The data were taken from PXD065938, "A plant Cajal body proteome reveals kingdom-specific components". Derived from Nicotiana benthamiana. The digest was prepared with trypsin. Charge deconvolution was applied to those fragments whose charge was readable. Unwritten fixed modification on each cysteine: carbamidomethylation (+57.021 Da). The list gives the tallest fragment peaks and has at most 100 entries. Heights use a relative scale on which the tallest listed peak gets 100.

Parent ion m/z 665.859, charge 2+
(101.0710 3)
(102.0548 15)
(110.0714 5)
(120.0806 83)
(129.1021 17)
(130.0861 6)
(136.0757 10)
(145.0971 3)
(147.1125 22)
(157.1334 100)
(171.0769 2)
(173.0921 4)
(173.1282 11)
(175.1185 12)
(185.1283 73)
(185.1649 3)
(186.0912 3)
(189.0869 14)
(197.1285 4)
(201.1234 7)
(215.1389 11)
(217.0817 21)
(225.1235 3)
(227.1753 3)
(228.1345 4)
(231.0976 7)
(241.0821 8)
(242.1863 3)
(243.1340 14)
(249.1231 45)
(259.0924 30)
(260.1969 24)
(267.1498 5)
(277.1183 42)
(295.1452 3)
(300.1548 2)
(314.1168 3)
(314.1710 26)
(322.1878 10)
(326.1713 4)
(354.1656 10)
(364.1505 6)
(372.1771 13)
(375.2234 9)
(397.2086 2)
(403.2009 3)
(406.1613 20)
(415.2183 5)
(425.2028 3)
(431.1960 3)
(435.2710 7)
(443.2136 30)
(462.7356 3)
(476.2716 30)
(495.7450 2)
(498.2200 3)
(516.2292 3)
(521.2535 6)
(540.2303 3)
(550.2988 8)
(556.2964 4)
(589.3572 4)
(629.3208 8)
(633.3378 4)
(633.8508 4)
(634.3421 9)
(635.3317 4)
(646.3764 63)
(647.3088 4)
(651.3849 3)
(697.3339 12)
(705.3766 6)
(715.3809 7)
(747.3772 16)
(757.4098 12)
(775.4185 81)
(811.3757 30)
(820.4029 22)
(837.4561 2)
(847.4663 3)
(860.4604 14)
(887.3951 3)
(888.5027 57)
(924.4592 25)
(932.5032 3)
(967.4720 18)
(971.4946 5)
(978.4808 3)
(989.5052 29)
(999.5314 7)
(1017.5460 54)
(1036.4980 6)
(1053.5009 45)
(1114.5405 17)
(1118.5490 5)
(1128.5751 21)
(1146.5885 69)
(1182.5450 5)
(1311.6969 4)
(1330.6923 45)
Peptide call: ALEEIEGITDLK [99%]
Modified residues: none
Formula: C58H99N13O22
Monoisotopic mass: 1329.7028 Da
Intensity explained: 59%
Bonds covered: 10 of 11
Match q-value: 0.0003
Residues whose order the peaks leave open: A1-L2
Assigned peaks:
102.0548,immonium E
129.1021,y1-H2O
130.0861,y1-NH3
147.1125,y1
157.1334,a2
185.1283,b2
189.0869,internal TD-CO
197.1285,internal IT-H2O
215.1389,internal IT
217.0817,internal TD
225.1235,internal LE-H2O
231.0976,internal EE-CO
241.0821,internal EE-H2O
242.1863,y2-H2O
243.1340,internal LE
259.0924,internal EE
260.1969,y2
300.1548,internal IEG
314.1710,b3
354.1656,internal LEE-H2O
372.1771,internal LEE
375.2234,y3
415.2183,a4
425.2028,b4-H2O
443.2136,b4
476.2716,y4
556.2964,b5
589.3572,y5
646.3764,y6
757.4098,y7-H2O
775.4185,y7
888.5027,y8
999.5314,y9-H2O
1017.5460,y9
1053.5009,b10-H2O
1128.5751,y10-H2O
1146.5885,y10